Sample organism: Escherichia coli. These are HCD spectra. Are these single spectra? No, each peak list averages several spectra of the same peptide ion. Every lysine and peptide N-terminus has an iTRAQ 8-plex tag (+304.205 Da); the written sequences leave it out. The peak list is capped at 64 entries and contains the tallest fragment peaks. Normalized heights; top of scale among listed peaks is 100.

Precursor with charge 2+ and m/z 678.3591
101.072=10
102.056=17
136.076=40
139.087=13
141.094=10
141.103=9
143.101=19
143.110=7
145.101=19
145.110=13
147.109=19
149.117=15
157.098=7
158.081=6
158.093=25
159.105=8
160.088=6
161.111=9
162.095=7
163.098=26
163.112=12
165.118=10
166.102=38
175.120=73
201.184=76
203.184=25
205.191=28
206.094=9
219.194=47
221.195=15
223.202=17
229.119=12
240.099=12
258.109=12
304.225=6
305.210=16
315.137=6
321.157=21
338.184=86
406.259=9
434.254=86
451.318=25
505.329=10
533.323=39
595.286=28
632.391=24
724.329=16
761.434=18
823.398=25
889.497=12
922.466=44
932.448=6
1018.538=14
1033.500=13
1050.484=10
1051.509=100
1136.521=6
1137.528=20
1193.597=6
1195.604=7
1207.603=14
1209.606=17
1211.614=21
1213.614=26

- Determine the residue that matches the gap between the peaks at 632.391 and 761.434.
  The spacing of 129.043 matches glutamate (E), whose residue mass is 129.043.

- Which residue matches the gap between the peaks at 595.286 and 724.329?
  Here the gap is 129.043, a match for glutamate (E) with its residue mass of 129.043.

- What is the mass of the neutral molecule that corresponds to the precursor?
  1354.704 Da = 2 × (m/z − 1.00728).

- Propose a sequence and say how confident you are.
  1) EVVEQEYR: 99%

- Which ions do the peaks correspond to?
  {"101.072": "imm(Q)", "102.056": "imm(E)", "136.076": "imm(Y)", "158.093": "y(1)-17", "175.120": "y(1)", "229.119": "int. VE", "240.099": "int. EQ-18", "258.109": "int. EQ", "305.210": "tag ion", "321.157": "y(2)-17", "338.184": "y(2)", "406.259": "a(1)", "434.254": "b(1)", "505.329": "a(2)", "533.323": "b(2)", "595.286": "y(4)", "632.391": "b(3)", "724.329": "y(5)", "761.434": "b(4)", "823.398": "y(6)", "889.497": "b(5)", "922.466": "y(7)", "1018.538": "b(6)"}

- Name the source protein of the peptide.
  Glucose-6-phosphate isomerase (pgi, P0A6T1), residues 438 to 445.

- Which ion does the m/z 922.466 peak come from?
  The ion observed at m/z 922.466 is y(7). It represents the last 7 residues (VVEQEYR), charge 1+.